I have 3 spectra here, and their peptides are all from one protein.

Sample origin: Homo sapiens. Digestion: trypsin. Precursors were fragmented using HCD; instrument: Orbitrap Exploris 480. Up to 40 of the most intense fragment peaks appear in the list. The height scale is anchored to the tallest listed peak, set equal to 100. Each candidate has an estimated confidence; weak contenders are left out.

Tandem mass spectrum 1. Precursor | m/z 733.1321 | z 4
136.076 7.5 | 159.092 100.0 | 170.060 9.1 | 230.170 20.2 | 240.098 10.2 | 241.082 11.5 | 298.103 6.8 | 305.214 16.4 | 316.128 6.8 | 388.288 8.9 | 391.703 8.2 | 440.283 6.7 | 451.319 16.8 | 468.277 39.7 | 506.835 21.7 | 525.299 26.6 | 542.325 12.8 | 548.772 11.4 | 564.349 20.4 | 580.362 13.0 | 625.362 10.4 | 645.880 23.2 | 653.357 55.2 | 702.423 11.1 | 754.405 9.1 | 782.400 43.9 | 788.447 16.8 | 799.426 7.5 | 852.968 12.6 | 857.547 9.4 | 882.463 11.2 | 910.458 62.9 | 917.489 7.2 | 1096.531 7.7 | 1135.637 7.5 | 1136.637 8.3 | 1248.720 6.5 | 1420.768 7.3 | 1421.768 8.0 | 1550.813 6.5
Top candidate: (tmtpro)-YGQEQWEEGDLYDK(tmtpro)EK(tmtpro), 99%
Ion assignments: 159.09 [Imm-W]; 910.46 [b5]; 653.36 [b3]; 782.40 [b4]; 468.28 [b1]; 525.30 [b2]; 645.88 [y5²⁺]; 506.84 [y3²⁺]; 564.35 [y4²⁺]; 788.45 [y8²⁺]; 451.32 [y1]; 305.21 [whole tag]; 580.36 [y2]; 852.97 [y9²⁺]; 882.46 [a5]; 702.42 [y6²⁺]; 625.36 [a3]; 754.41 [a4]; 1096.53 [b6]; 136.08 [Imm-Y]; 917.49 [y10²⁺]; 316.13 [internal WE]; 440.28 [a1]

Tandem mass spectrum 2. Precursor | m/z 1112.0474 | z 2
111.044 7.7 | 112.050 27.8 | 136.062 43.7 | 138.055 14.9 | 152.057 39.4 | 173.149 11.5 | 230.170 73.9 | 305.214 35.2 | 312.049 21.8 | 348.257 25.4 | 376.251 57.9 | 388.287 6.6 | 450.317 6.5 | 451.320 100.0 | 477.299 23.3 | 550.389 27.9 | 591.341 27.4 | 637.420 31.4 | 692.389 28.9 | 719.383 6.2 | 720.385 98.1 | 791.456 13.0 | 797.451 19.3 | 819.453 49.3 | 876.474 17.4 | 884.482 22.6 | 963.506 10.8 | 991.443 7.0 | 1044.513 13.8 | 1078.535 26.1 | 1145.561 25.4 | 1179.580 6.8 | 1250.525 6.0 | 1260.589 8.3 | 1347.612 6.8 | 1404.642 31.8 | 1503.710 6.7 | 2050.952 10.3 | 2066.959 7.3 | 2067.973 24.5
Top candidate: (tmtpro)-ATNEVGSDTC(cam)SC(cam)SVK(tmtpro), 99%
Ion assignments: 451.32 [y1]; 720.39 [b4]; 376.25 [b1]; 819.45 [b5]; 305.21 [whole tag]; 1404.64 [y10]; 637.42 [y3]; 692.39 [a4]; 550.39 [y2]; 591.34 [b3]; 1078.54 [b8]; 348.26 [a1]; 1145.56 [y7]; 477.30 [b2]; 884.48 [y5]; 797.45 [y4]; 876.47 [b6]; 1044.51 [y6]; 791.46 [a5]; 963.51 [b7]; 1260.59 [y8]; 1179.58 [b9]; 1347.61 [y9]; 1503.71 [y11]

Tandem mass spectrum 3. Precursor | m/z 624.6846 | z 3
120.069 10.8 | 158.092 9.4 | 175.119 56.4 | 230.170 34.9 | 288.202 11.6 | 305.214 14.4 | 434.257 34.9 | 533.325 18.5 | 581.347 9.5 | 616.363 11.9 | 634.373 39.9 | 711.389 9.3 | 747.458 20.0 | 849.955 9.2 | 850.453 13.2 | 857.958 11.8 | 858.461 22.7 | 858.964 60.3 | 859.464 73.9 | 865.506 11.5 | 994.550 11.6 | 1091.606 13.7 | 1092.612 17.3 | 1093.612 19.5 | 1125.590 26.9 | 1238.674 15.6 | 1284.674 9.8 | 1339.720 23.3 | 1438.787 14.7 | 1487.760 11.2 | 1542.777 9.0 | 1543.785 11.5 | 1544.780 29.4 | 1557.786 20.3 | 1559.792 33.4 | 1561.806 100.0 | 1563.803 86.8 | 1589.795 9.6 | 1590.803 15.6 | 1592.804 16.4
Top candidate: (tmtpro)-EVTIMEEK(tmtpro)ER, 99%
Ion assignments: 175.12 [y1]; 634.37 [b3]; 434.26 [b1]; 1125.59 [y6]; 1339.72 [y8]; 747.46 [b4]; 533.33 [b2]; 1238.67 [y7]; 1438.79 [y9]; 305.21 [whole tag]; 616.36 [b3-H2O]; 994.55 [y5]; 865.51 [y4]; 158.09 [y1-NH3]; 711.39 [y9-NH3²⁺]

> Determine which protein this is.
Titin (TTN, Q8WZ42).